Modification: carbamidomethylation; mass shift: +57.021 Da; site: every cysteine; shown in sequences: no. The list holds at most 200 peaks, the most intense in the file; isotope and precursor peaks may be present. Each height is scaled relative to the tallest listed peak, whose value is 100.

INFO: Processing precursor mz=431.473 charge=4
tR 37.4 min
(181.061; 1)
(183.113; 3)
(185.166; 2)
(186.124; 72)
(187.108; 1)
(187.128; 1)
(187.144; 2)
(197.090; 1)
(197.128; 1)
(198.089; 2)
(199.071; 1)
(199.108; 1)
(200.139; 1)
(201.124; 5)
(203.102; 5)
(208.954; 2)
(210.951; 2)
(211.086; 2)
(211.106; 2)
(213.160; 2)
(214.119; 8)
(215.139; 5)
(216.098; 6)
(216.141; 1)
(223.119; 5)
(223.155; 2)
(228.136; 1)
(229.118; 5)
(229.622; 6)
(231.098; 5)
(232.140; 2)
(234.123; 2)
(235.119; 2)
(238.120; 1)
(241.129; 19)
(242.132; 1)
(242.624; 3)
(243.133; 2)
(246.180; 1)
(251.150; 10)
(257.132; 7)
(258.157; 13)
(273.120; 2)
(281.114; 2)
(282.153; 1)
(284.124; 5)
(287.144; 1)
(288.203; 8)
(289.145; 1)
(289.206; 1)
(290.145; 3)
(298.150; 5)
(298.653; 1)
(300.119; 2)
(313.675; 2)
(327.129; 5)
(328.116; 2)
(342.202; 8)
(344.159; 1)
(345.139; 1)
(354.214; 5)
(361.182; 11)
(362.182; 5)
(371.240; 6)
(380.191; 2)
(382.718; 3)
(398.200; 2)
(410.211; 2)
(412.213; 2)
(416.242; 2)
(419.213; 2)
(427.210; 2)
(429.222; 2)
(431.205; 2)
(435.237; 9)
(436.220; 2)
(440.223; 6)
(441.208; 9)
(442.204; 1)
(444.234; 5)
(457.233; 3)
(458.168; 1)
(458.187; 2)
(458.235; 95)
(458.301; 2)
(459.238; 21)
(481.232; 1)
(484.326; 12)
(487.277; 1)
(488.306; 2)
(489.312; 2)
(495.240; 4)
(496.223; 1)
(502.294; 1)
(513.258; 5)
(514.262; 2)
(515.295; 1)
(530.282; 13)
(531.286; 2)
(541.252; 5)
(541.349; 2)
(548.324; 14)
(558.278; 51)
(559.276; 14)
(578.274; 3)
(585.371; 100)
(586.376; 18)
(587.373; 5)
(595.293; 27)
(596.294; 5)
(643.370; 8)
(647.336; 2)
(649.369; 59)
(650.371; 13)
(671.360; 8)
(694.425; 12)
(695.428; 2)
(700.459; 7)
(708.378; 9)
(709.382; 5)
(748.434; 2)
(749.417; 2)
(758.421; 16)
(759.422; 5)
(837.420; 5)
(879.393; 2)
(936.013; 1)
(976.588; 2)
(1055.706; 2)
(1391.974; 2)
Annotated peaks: y4 (458.235), b4 (558.278), y5 (595.293), y4 isotope (459.238), b2-NH3 (241.129), b4 isotope (559.276), a4 (530.282), b2 (258.157), y3 (361.182), y6 (708.378), y4-NH3 (441.208), b5 (671.360), a5 (643.370), y4-H2O (440.223), y4(2+) (229.622), int. NTE-H2O (327.129), y5 isotope (596.294), y5(2+) (298.150), int. PAD (284.124), b4-NH3 (541.252), b3 (444.234), int. ELH-H2O (362.182), y7 (837.420), y6 isotope (709.382), y2 (290.145), int. RWN (457.233), a4 isotope (531.286), y7(2+) (419.213), y2-NH3 (273.120), y7-H2O(2+) (410.211), a3 (416.242), int. ELH (380.191), y3-NH3 (344.159), int. NTE (345.139), y5(2+) isotope (298.653), y5-H2O(2+) (289.145), b2-NH3 isotope (242.132)
Possible peptides:
- TRWNLNTELHPADR [0.99]
Chemical formula: C74H115N25O23 | Calculated mass: 1721.8598 Da | Backbone bonds with an ion: 10 of 13 | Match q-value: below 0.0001 | Protein match: Cytochrome c oxidase subunit IV (LMXM_12_0670, E9ANZ4) | Location: 185-198 | Species: Leishmania mexicana | Precursor neutral mass: 1721.863 Da | Residues whose order the peaks leave open: T1-R2, N6-T7, D13-R14
Another precursor seems to contribute: NVTLM[Oxidation]LR [z=2] - b2 (214.119), y2 (288.203), y3 (435.237), y4 (548.324), y5 (649.369), y6 (748.434)

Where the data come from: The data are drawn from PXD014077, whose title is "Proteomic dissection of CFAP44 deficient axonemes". Derived from Leishmania mexicana MHOM/GT/2001/U1103. Recorded for this sample: strain: MHOM/GT/2001/U1103 Cas9 T7; material: flagellar skeletons (axonemes) of promastigotes; genotype: parental (Cas9 T7); extract: detergent- and salt-insoluble flagellar skeleton fraction. Digestion: trypsin. Acquired on Q Exactive with HCD.